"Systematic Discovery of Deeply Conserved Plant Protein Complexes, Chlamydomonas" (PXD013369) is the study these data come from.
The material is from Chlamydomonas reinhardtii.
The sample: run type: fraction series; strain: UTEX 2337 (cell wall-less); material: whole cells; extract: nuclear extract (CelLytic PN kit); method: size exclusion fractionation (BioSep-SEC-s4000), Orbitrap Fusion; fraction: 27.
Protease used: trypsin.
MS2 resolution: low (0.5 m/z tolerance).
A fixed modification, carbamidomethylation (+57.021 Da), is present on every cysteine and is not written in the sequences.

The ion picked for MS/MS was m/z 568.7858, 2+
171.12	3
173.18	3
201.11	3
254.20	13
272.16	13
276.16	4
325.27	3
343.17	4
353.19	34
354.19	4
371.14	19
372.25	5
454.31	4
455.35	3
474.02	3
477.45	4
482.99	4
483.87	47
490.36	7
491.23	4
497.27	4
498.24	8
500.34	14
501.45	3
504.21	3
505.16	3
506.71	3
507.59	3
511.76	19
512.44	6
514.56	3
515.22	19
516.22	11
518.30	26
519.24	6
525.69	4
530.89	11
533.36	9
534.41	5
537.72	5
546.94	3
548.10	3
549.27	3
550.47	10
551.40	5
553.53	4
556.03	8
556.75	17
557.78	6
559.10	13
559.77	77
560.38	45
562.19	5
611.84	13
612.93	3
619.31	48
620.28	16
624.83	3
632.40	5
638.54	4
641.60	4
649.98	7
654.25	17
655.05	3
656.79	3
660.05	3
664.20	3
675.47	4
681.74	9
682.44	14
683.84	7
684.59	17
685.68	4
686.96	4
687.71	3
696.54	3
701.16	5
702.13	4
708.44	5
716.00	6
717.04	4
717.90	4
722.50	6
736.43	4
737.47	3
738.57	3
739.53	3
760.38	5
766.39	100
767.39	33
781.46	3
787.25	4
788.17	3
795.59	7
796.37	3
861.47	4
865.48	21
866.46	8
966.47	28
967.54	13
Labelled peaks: 276.16 = y2 | 619.31 = y5 | 766.39 = y6 | 865.48 = y7 | 966.47 = y8 | 483.87 = y8^2+ | 171.12 = b2 | 272.16 = b3 | 371.14 = b4 | 518.30 = b5 | 861.47 = b8 | 504.21 = y4-18 | 254.20 = b3-18 | 353.19 = b4-18 | 500.34 = b5-18 | 559.77 = precursor-18^2+ | 354.19 = b4-18 13C | 372.25 = b4 13C | 501.45 = b5-18 13C | 519.24 = b5 13C | 620.28 = y5 13C | 767.39 = y6 13C | 866.46 = y7 13C | 967.54 = y8 13C
Assignment: GITVFPMDEK
ID confidence: firm
Modifications: none | Chemical formula: C51H81N11O16S | Theoretical neutral mass: 1135.5583 Da | Share of listed intensity explained: 53% | Bonds covered: 5 of 9 | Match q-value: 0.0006 | Source protein: S1 motif domain-containing protein (CHLRE_09g403182v5, A0A2K3DF59) | Residues: 1039-1048 | Species: Chlamydomonas reinhardtii | Measured neutral mass: 1135.557 Da